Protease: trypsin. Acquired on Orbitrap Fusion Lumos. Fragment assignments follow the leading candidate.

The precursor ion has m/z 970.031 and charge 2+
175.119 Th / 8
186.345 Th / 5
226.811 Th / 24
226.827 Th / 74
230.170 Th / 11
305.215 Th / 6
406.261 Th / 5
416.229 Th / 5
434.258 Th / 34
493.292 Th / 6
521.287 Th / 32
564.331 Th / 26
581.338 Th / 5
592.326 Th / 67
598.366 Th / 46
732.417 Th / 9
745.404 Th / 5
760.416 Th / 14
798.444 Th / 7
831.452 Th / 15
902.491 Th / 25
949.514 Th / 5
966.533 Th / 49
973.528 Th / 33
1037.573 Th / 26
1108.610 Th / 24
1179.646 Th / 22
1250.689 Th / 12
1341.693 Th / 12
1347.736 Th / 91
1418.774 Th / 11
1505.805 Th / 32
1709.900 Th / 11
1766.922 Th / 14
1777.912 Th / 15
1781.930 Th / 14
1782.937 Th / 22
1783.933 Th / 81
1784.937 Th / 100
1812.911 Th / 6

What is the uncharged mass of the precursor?
Multiplying (m/z − 1.00728) by 2 gives a neutral mass of 1938.047 Da.

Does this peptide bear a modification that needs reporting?
Yes (a TMTpro tag on the N-terminus and deamidation on Q12).

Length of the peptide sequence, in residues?
Length: 18 residues.

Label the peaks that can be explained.
mz,ion
175.119,y1 +R
598.366,y6
798.444,y8 +AQ[Deamidated]
966.533,y10 +PA
1037.573,y11 +A
1108.610,y12 +A
1179.646,y13 +A
1250.689,y14 +A
1347.736,y15 +P
1418.774,y16 +A
1505.805,y17 +S
434.258,b1 +[TMTpro]-E
521.287,b2 +S
592.326,b3 +A
760.416,b5 +PA
831.452,b6 +A
902.491,b7 +A
973.528,b8 +A
1341.693,b12
581.338,y6-NH3
949.514,y10-NH3
406.261,a1
493.292,a2
564.331,a3
732.417,a5
305.215,cleaved tag

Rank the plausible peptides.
{"[TMTpro]-ESAPAAAAPAAQ[Deamidated]PALAAR": "98%"}

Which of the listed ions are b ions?
b1, b2, b3, b5, b6, b7, b8 and b12.

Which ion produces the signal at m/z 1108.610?
m/z 1108.610 corresponds to y12, i.e. the last 12 residues (AAPAAQPALAAR), charge 1+.

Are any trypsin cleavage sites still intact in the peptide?
It has none.